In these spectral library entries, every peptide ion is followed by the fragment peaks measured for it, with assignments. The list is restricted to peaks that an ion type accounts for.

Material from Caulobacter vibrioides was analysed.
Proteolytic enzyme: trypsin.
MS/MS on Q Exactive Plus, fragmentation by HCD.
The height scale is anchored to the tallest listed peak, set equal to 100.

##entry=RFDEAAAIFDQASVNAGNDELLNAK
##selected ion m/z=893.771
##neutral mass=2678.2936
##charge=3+
218.1497[6.7%] [y2];
228.1322[10.5%] [internal LN];
235.1081[5.9%] [internal FD-28];
244.0927[21.6%] [internal DQ];
263.1032[9.7%] [internal FD];
332.1914[41.5%] [y3];
381.1827[11.9%] [b7^2];
391.1621[10.9%] [internal FDQ];
419.2021[8.7%] [b3];
437.7279[18.9%] [b8^2];
445.2764[28.2%] [y4];
558.3586[11.2%] [y5];
668.3210[20.7%] [b12^2];
687.4030[8.0%] [y6];
690.3167[28.9%] [b6];
761.3589[81.8%] [b7];
846.4493[10.0%] [a8];
853.9088[9.1%] [b16^2];
874.4402[100.0%] [b8];
973.4924[66.3%] [y9];
1021.5060[29.3%] [b9];
1044.5192[31.1%] [y10];
1136.5308[31.0%] [b10];
1158.5812[57.1%] [y11];
1257.6553[8.6%] [y12];
1264.5773[21.0%] [b11];
1335.6362[12.6%] [b12];
1344.6663[24.1%] [y13];
1404.6589[11.2%] [b13-18];
1422.6648[10.4%] [b13]
Confidence: confident

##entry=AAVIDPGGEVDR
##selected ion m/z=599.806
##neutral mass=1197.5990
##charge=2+
86.0970[21.6%] [L/I immonium];
115.0871[6.1%] [a2];
143.0812[24.3%] [b2];
175.1186[18.7%] [y1];
185.1643[14.4%] [internal VI-28];
213.1593[4.5%] [internal VI];
242.1496[44.1%] [b3];
328.1867[12.6%] [internal VID];
365.1787[18.2%] [y7^2];
632.2969[3.6%] [y6];
729.3524[100.0%] [y7];
844.3849[19.2%] [y8];
957.4572[13.5%] [y9]
Confidence: confident

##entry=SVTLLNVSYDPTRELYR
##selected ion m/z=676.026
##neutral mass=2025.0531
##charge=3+
159.1128[90.2%] [a2];
175.1185[11.2%] [y1];
187.1075[35.9%] [b2];
187.1446[28.6%] [internal TL-28];
215.1394[27.5%] [internal TL];
270.1448[29.1%] [b3-18];
288.1552[25.9%] [b3];
383.2282[9.8%] [b4-18];
467.7596[100.0%] [y7^2];
650.3175[24.7%] [y10^2];
699.8483[13.5%] [y11^2];
756.8787[65.4%] [y12^2];
813.4177[46.2%] [y13^2];
813.9121[52.1%] [y13^2 iso1];
869.9607[11.7%] [y14^2];
870.4633[24.1%] [y14^2 iso1];
920.4821[55.1%] [y15^2]
Confidence: confident

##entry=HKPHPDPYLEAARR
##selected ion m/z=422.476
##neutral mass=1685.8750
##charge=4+
175.1191[12.3%] [y1];
185.0926[8.4%] [internal PD-28];
207.1244[4.4%] [internal PH-28];
213.0865[16.4%] [internal PD];
233.1284[4.7%] [internal PY-28];
235.1187[20.5%] [internal PH];
237.1505[13.6%] [y4^2];
250.6395[19.3%] [b4^2];
261.1244[3.2%] [internal PY];
266.1611[10.5%] [b2];
356.6794[11.5%] [b6^2];
363.2133[4.3%] [b3];
396.5426[11.2%] [y10^3];
439.7456[9.2%] [y7^2];
479.7612[3.8%] [y8-17^2];
488.2720[100.0%] [y8^2];
500.2713[9.9%] [b4];
545.7839[8.9%] [y9^2];
594.3124[9.9%] [y10^2];
594.8136[11.7%] [y10^2 iso1];
698.3934[2.8%] [y6-17]
Confidence: confident